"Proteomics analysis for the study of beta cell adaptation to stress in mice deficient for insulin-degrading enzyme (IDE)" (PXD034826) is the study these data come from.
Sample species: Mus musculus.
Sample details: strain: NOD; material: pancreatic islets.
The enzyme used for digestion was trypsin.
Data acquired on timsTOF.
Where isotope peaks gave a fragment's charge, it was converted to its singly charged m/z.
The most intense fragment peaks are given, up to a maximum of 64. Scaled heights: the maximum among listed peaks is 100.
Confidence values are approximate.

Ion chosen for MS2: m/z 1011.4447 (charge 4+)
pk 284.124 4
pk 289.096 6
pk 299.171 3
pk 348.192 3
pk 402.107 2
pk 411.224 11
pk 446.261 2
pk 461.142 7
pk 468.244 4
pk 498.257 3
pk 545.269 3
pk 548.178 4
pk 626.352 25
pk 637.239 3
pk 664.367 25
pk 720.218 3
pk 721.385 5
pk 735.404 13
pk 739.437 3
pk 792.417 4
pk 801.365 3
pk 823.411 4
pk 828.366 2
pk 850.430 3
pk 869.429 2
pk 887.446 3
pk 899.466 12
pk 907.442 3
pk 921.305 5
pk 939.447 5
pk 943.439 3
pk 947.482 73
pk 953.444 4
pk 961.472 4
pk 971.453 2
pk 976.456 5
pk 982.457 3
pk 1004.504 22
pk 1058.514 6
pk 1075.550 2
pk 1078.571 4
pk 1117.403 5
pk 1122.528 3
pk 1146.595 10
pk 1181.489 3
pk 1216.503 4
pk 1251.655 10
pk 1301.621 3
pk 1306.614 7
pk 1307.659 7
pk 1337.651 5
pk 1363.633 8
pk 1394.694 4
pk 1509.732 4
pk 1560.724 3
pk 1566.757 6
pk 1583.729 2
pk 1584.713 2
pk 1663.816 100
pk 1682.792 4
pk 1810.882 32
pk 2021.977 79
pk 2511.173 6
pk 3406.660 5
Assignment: (cam)-DSC(cam)QGDSGGPVVC(cam)NGELQGIVSWGYGC(cam)AQPDAPGVYTK
Certainty: about even
Neutral mass: 4041.750 Da
Annotated peaks: 284.124 int PDA; 289.096 int GC(cam)A; 299.171 int LQG; 402.107 b3-H2O+; 411.224 y3+; 548.178 b4+; 664.367 y6+; 720.218 b6+; 735.404 y7+; 850.430 y8+; 921.305 b9+; 947.482 y9+; 1058.514 y10-NH3+; 1075.550 y10+; 1117.403 b11+; 1146.595 y11+; 1216.503 b12+; 1306.614 y12+; 1363.633 y13+; 1583.729 y15+